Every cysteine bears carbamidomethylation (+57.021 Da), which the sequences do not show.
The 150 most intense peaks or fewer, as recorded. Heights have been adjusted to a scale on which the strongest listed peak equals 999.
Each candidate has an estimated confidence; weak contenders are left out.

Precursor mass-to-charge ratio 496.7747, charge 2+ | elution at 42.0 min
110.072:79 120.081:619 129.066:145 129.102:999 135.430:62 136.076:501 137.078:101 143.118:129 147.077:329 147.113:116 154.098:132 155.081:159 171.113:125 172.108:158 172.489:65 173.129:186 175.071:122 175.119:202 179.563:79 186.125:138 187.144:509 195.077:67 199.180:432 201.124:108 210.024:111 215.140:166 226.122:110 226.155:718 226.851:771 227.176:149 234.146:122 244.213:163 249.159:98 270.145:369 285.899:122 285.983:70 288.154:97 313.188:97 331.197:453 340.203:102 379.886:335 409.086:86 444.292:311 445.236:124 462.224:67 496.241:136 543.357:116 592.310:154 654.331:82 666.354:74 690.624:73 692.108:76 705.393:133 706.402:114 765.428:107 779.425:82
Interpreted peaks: 120.081 [F immonium], 331.197 [y3], 270.145 [b3-H2O], 147.077 [a2], 592.310 [y5], 705.393 [y6], 445.236 [y4], 175.071 [b2], 234.146 [y2], 706.402 [y6 isotope], 313.188 [y3-H2O], 288.154 [b3]
Putative peptide: SSLLFNPKS
How sure: 0.99
Formula: C45H73N11O14; Precursor error: +1.0 ppm; Intensity explained: 24%; Bond coverage: 6 of 8; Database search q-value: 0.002; Protein: Clusterin (CLU, Q29482); Residues: 215-223; Organism: Equus caballus; Specificity: one end was not made by the enzyme; Stretches of unproven order: K8-S9

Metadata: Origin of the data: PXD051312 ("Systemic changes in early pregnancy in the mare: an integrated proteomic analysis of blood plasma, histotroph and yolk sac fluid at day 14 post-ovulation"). Derived from Equus caballus. Digestion enzyme: trypsin. The data were collected using HCD fragmentation.